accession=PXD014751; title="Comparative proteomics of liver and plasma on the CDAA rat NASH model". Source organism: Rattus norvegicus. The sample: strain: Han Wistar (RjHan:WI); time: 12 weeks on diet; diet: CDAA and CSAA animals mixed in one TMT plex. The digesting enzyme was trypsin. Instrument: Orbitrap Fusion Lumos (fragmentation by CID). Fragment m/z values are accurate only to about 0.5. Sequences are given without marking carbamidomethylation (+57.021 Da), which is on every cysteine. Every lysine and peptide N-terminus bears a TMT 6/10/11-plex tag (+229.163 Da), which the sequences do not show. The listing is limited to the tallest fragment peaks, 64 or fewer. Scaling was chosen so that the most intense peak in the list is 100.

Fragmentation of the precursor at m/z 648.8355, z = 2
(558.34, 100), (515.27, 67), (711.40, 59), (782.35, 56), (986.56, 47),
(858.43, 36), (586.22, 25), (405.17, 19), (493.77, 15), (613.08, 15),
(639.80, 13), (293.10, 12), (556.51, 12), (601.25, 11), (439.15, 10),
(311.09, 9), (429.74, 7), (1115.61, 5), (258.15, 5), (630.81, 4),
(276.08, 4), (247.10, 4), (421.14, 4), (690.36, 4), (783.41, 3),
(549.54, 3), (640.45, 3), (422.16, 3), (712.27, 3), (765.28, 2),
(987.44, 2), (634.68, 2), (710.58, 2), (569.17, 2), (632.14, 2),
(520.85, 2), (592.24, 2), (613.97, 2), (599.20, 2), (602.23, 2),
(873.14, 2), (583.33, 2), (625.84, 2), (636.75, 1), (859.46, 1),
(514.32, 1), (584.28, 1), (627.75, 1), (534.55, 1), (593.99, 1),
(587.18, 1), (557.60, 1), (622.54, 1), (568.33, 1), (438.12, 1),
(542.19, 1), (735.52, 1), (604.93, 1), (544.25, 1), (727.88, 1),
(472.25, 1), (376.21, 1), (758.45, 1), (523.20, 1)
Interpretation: GDIPVFQEY
Match confidence: confident, 99%
Also possible: none found
Formula: C58[13C]4H90N11[15N]O18
Intensity explained: 59%
Source protein: Cytochrome P450 2E1 (Cyp2e1, P05182)
Species: Rattus norvegicus
Peptide ends: one end was not made by the enzyme
Fragment ions:
(558.34, 100) "n/a", (515.27, 67) "b3", (711.40, 59) "b5", (782.35, 56) "y6", (986.56, 47) "b7",
(858.43, 36) "b6", (586.22, 25) "y4", (405.17, 19) "n/a", (493.77, 15) "n/a", (613.08, 15) "n/a",
(639.80, 13) "p-18(2+)", (293.10, 12) "y2-18", (556.51, 12) "n/a", (601.25, 11) "n/a", (439.15, 10) "y3",
(311.09, 9) "y2", (429.74, 7) "n/a", (1115.61, 5) "b8", (258.15, 5) "n/a", (630.81, 4) "n/a",
(276.08, 4) "n/a", (247.10, 4) "n/a", (421.14, 4) "y3-18", (690.36, 4) "n/a", (783.41, 3) "y6+i",
(549.54, 3) "n/a", (640.45, 3) "n/a", (422.16, 3) "n/a", (712.27, 3) "b5+i", (765.28, 2) "y6-17",
(987.44, 2) "b7+i", (634.68, 2) "n/a", (710.58, 2) "n/a", (569.17, 2) "y4-17", (632.14, 2) "n/a",
(520.85, 2) "n/a", (592.24, 2) "n/a", (613.97, 2) "n/a", (599.20, 2) "n/a", (602.23, 2) "n/a",
(873.14, 2) "n/a", (583.33, 2) "n/a", (625.84, 2) "n/a", (636.75, 1) "n/a", (859.46, 1) "b6+i",
(514.32, 1) "n/a", (584.28, 1) "n/a", (627.75, 1) "n/a", (534.55, 1) "n/a", (593.99, 1) "n/a",
(587.18, 1) "y4+i", (557.60, 1) "n/a", (622.54, 1) "n/a", (568.33, 1) "n/a", (438.12, 1) "n/a",
(542.19, 1) "n/a", (735.52, 1) "n/a", (604.93, 1) "n/a", (544.25, 1) "n/a", (727.88, 1) "n/a",
(472.25, 1) "n/a", (376.21, 1) "n/a", (758.45, 1) "n/a", (523.20, 1) "n/a"